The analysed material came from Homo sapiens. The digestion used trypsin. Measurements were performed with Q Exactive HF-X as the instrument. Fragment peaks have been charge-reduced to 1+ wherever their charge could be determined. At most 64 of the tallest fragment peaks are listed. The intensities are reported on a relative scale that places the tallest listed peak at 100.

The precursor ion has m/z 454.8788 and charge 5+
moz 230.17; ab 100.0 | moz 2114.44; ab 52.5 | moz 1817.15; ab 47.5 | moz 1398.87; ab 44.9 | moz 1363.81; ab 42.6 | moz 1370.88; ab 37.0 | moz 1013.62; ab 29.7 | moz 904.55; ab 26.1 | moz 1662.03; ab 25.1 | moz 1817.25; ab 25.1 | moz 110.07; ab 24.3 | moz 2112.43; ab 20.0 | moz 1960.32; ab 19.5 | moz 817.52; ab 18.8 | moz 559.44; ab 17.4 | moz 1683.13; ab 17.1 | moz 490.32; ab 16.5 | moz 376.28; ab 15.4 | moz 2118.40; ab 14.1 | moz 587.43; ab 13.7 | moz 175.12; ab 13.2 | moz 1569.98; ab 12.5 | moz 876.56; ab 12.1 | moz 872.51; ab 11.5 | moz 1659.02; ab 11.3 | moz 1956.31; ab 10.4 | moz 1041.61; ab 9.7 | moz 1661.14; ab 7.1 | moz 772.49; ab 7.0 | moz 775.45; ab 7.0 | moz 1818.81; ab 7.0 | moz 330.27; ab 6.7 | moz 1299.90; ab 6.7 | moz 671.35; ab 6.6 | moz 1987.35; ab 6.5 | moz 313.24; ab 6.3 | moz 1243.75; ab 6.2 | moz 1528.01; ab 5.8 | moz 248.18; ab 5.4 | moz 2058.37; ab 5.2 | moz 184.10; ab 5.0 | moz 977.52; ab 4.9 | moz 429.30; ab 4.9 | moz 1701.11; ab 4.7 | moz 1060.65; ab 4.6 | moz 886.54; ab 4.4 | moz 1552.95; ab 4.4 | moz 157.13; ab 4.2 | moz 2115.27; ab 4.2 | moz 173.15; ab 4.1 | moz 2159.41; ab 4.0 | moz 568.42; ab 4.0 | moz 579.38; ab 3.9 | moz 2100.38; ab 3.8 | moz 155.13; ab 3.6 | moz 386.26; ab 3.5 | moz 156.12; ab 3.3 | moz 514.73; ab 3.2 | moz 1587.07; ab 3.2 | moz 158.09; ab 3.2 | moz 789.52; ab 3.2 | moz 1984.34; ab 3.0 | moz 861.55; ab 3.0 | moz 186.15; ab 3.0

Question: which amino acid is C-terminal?
K (lysine).

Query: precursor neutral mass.
M = (m/z − 1.00728) × 5 = 2269.358 Da.

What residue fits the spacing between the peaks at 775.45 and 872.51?
Observed 97.06, residue mass 97.05, matched to proline (P).

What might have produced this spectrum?
(+229.16)-K(+229.16)TESHK(+229.16)PGK(+100.02)NK(+229.16) (prob. 0.90)

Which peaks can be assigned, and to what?
110.07 immonium H, 230.17 cleaved tag, 376.28 y1, 490.32 y2, 559.44 a1, 587.43 b1, 775.45 y4, 789.52 a3, 817.52 b3, 872.51 y5, 876.56 a4, 886.54 b4-H2O, 904.55 b4, 1013.62 a5, 1041.61 b5, 1370.88 a6, 1398.87 b6, 1552.95 b8

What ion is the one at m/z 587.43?
You are looking at b1 at m/z 587.43, which corresponds to the first residue (K), charge 1+.

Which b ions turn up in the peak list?
b1, b3, b4, b5, b6 and b8.

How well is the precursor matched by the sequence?
Computed m/z 454.8786, giving +0.5 ppm error.